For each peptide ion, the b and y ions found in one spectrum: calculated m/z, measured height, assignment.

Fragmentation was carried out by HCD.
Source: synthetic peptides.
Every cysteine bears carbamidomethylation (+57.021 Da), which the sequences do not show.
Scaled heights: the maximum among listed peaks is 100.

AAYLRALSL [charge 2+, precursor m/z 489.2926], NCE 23
    [132.102, 32%] <y1>
    [143.081, 41%] <b2>
    [219.134, 100%] <y2>
    [306.145, 22%] <b3>
    [323.687, 3%] <b6++>
    [332.218, 2%] <y3>
    [380.229, 5%] <b7++>
    [403.255, 2%] <y4>
    [418.255, 68%] <y7++>
    [419.229, 3%] <b4>
    [423.745, 13%] <b8++>
    [453.774, 7%] <y8++>
    [559.356, 30%] <y5>
    [575.330, 10%] <b5>
    [646.367, 12%] <b6>
    [672.440, 46%] <y6>
    [759.451, 82%] <b7>
    [835.504, 83%] <y7>
    [846.483, 33%] <b8>
    [906.541, 8%] <y8>

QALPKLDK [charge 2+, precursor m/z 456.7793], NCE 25
    [147.113, 27%] <y1>
    [200.103, 26%] <b2>
    [262.140, 15%] <y2>
    [300.689, 40%] <y5++>
    [313.187, 24%] <b3>
    [326.213, 1%] <b6++>
    [357.231, 11%] <y6++>
    [375.224, 17%] <y3>
    [383.727, 10%] <b7++>
    [392.750, 3%] <y7++>
    [410.240, 1%] <b4>
    [503.319, 9%] <y4>
    [538.335, 1%] <b5>
    [600.372, 100%] <y5>
    [651.419, 1%] <b6>
    [713.456, 37%] <y6>
    [766.446, 8%] <b7>
    [784.493, 10%] <y7>

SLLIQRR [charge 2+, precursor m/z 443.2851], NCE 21
    [175.119, 100%] <y1>
    [201.123, 91%] <b2>
    [286.685, 20%] <y4++>
    [314.207, 71%] <b3>
    [331.220, 6%] <y2>
    [343.227, 64%] <y5++>
    [399.769, 15%] <y6++>
    [427.292, 14%] <b4>
    [459.279, 24%] <y3>
    [572.363, 27%] <y4>
    [685.447, 15%] <y5>
    [711.451, 73%] <b6>

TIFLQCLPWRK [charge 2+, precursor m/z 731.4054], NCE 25
    [147.113, 3%] <y1>
    [215.139, 30%] <b2>
    [303.214, 6%] <y2>
    [362.207, 32%] <b3>
    [475.292, 9%] <b4>
    [489.293, 3%] <y3>
    [494.263, 5%] <y7++>
    [550.805, 15%] <y8++>
    [586.346, 55%] <y4>
    [603.350, 4%] <b5>
    [624.340, 100%] <y9++>
    [658.353, 3%] <b10++>
    [680.882, 6%] <y10++>
    [699.430, 13%] <y5>
    [763.381, 6%] <b6>
    [859.461, 31%] <y6>
    [876.465, 5%] <b7>
    [973.518, 1%] <b8>
    [987.519, 32%] <y7>
    [1100.603, 18%] <y8>
    [1247.672, 25%] <y9>
    [1315.698, 2%] <b10>

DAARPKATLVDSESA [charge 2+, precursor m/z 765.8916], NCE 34
    [177.087, 89%] <y2>
    [187.071, 34%] <b2>
    [258.108, 14%] <b3>
    [306.130, 6%] <y3>
    [393.162, 7%] <y4>
    [406.225, 10%] <b8++>
    [414.210, 100%] <b4>
    [462.767, 21%] <b9++>
    [512.301, 22%] <b10++>
    [569.814, 70%] <b11++>
    [613.330, 18%] <b12++>
    [639.357, 29%] <b6>
    [677.852, 25%] <b13++>
    [708.378, 6%] <y14++>
    [710.394, 41%] <b7>
    [721.368, 23%] <b14++>
    [811.442, 32%] <b8>
    [924.526, 61%] <b9>
    [1023.595, 61%] <b10>
    [1117.573, 8%] <y11>
    [1138.621, 68%] <b11>
    [1225.654, 12%] <b12>

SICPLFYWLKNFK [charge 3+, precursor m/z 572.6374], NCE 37
    [147.113, 54%] <y1>
    [201.123, 74%] <b2>
    [294.181, 46%] <y2>
    [361.154, 12%] <b3>
    [408.224, 100%] <y3>
    [499.777, 23%] <y7++>
    [536.319, 85%] <y4>
    [573.311, 46%] <y8++>
    [629.853, 12%] <y9++>
    [649.403, 79%] <y5>
    [678.379, 31%] <y10++>
    [758.394, 11%] <y11++>
    [835.482, 82%] <y6>
    [998.546, 86%] <y7>
    [1145.614, 72%] <y8>
    [1258.698, 19%] <y9>

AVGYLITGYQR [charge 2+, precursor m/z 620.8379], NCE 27
    [171.113, 29%] <b2>
    [175.119, 5%] <y1>
    [228.134, 20%] <b3>
    [303.178, 6%] <y2>
    [369.201, 2%] <y6++>
    [391.198, 18%] <b4>
    [425.743, 3%] <y7++>
    [466.241, 5%] <y3>
    [504.282, 17%] <b5>
    [507.274, 2%] <y8++>
    [523.262, 38%] <y4>
    [535.785, 2%] <y9++>
    [617.366, 5%] <b6>
    [624.310, 87%] <y5>
    [718.413, 2%] <b7>
    [737.394, 100%] <y6>
    [850.478, 86%] <y7>
    [1013.541, 10%] <y8>
    [1070.563, 81%] <y9>

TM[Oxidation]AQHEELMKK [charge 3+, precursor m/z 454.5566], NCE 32
    [147.113, 66%] <y1>
    [249.090, 13%] <b2>
    [275.208, 30%] <y2>
    [457.742, 48%] <y7++>
    [519.332, 12%] <y4>
    [557.290, 100%] <y9++>
    [630.807, 54%] <y10++>
    [648.375, 14%] <y5>
    [777.417, 15%] <y6>
    [914.476, 40%] <y7>

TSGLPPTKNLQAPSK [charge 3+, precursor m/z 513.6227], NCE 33
    [147.113, 4%] <y1>
    [189.087, 10%] <b2>
    [234.145, 3%] <y2>
    [246.108, 14%] <b3>
    [331.198, 29%] <y3>
    [359.193, 3%] <b4>
    [402.235, 7%] <y4>
    [443.261, 2%] <y8++>
    [493.785, 3%] <y9++>
    [530.293, 2%] <y5>
    [542.311, 19%] <y10++>
    [590.838, 100%] <y11++>
    [643.377, 2%] <y6>
    [647.380, 1%] <y12++>
    [675.891, 5%] <y13++>
    [719.407, 5%] <y14++>
    [757.420, 6%] <y7>
    [885.515, 3%] <y8>
    [986.563, 3%] <y9>
    [1083.616, 10%] <y10>
    [1180.668, 3%] <y11>

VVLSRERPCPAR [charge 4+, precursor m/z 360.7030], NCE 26
    [175.119, 6%] <y1>
    [199.144, 2%] <b2>
    [300.650, 2%] <y5++>
    [343.209, 4%] <y3>
    [376.861, 4%] <y9+++>
    [378.700, 2%] <y6++>
    [414.556, 74%] <y10+++>
    [447.579, 100%] <y11+++>
    [503.239, 1%] <y4>
    [564.788, 1%] <y9++>
    [600.292, 3%] <y5>

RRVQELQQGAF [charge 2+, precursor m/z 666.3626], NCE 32
    [166.086, 68%] <y1>
    [237.123, 29%] <y2>
    [313.210, 9%] <b2>
    [335.193, 17%] <b5++>
    [391.735, 15%] <b6++>
    [412.278, 7%] <b3>
    [422.203, 21%] <y4>
    [455.764, 56%] <b7++>
    [519.794, 72%] <b8++>
    [548.305, 100%] <b9++>
    [550.262, 8%] <y5>
    [583.823, 95%] <b10++>
    [663.346, 7%] <y6>
    [669.379, 23%] <b5>
    [782.463, 17%] <b6>
    [910.522, 23%] <b7>

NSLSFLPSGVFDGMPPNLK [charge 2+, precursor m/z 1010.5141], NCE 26
    [147.113, 1%] <y1>
    [315.166, 7%] <b3>
    [402.198, 2%] <b4>
    [549.267, 2%] <b5>
    [568.345, 35%] <y5>
    [662.351, 9%] <b6>
    [679.842, 3%] <y13++>
    [736.384, 6%] <y14++>
    [756.407, 8%] <y7>
    [871.434, 5%] <y8>
    [1018.503, 7%] <y9>
    [1174.593, 6%] <y11>
    [1261.625, 5%] <y12>
    [1358.677, 100%] <y13>
    [1471.761, 13%] <y14>
    [1618.830, 2%] <y15>
    [1705.862, 5%] <y16>